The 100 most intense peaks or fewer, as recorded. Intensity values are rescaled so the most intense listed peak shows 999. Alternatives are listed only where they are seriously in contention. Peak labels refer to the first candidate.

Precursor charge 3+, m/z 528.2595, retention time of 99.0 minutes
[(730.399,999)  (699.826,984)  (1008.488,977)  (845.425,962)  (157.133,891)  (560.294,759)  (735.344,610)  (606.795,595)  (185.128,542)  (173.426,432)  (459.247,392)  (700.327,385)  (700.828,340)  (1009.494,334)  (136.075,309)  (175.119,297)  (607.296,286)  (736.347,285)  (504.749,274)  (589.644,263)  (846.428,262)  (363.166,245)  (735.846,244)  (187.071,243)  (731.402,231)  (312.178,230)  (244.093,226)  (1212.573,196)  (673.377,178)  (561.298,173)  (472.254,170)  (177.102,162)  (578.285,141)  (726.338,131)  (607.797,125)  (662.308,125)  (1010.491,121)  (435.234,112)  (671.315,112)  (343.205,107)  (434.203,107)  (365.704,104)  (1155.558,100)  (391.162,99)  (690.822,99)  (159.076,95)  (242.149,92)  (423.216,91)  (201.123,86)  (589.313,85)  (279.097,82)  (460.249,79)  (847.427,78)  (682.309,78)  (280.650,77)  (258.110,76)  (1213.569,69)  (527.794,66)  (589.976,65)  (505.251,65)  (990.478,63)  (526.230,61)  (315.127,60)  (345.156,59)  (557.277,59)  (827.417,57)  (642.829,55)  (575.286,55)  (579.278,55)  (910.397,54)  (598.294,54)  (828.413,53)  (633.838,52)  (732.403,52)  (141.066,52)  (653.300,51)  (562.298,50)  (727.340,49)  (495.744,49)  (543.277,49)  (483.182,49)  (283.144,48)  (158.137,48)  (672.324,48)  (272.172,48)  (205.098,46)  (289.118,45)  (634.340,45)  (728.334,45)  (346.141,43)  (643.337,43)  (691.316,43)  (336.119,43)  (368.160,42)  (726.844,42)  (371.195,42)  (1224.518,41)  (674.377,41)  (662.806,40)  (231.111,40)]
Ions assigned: 175.119 is y1 +R, 312.178 is y2 +H, 459.247 is y3 +F, 560.294 is y4 +T, 280.650 is y4++, 673.377 is y5 +L, 730.399 is y6 +G, 365.704 is y6++, 845.425 is y7 +D, 423.216 is y7++, 1008.488 is y8 +Y, 504.749 is y8++, 1155.558 is y9 +F, 578.285 is y9++, 1212.573 is y10 +G, 606.795 is y10++, 671.315 is y11++ +E, 699.826 is y12++ +G, 735.344 is y13++ +A, 185.128 is b2 +LA, 242.149 is b3 +G, 371.195 is b4 +E, 575.286 is b6 +GF, 910.397 is b9 +YDG, 827.417 is y7-H2O, 990.478 is y8-H2O, 495.744 is y8-H2O++, 662.308 is y11-H2O++, 690.822 is y12-H2O++, 726.338 is y13-H2O++, 557.277 is b6-H2O, 157.133 is a2, 159.076 is internal-GE-CO, 177.102 is internal-GF-CO, 187.071 is internal-GE, 205.098 is internal-GF, 244.093 is internal-GEG, 258.110 is internal-AGE, 279.097 is internal-YD, 315.127 is internal-AGEG, 336.119 is internal-YDG, 368.160 is internal-GFY, 391.162 is internal-GEGF, 136.075 is imm. Y, 158.137 is a2 isotope, 460.249 is y3 isotope, 505.251 is y8++ isotope, 561.298 is y4 isotope, 562.298 is y4 2nd isotope, 607.296 is y10++ isotope, 607.797 is y10++ 2nd isotope, 662.806 is y11-H2O++ isotope, 674.377 is y5 isotope, 700.327 is y12++ isotope, 700.828 is y12++ 2nd isotope, 726.844 is y13-H2O++ isotope, 727.340 is y13-H2O++ 2nd isotope, 731.402 is y6 isotope, 732.403 is y6 2nd isotope, 735.846 is y13++ isotope, 736.347 is y13++ 2nd isotope, 828.413 is y7-H2O isotope, 846.428 is y7 isotope, 847.427 is y7 2nd isotope, 1009.494 is y8 isotope, 1010.491 is y8 2nd isotope, 1213.569 is y10 isotope
Proposed peptide: LAGEGFYDGLTFHR (0.99)
Mods: none
Elemental formula: C73H103N19O21
Theoretical neutral mass: 1581.7576 Da
Precursor mass error: -0.6 ppm
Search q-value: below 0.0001
Protein: Peptidyl-prolyl cis-trans isomerase (CLOSTASPAR_01643, C0CXC2)
Position in protein: 112-125
Species: [Clostridium] asparagiforme
Residues whose order the peaks leave open: none

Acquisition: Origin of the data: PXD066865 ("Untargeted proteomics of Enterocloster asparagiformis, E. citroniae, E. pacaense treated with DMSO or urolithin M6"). Sample details: material: cell lysate; treatment: vehicle (DMSO); time: 4 h. Digestion of the proteins employed trypsin. Acquisition instrument: Orbitrap Fusion.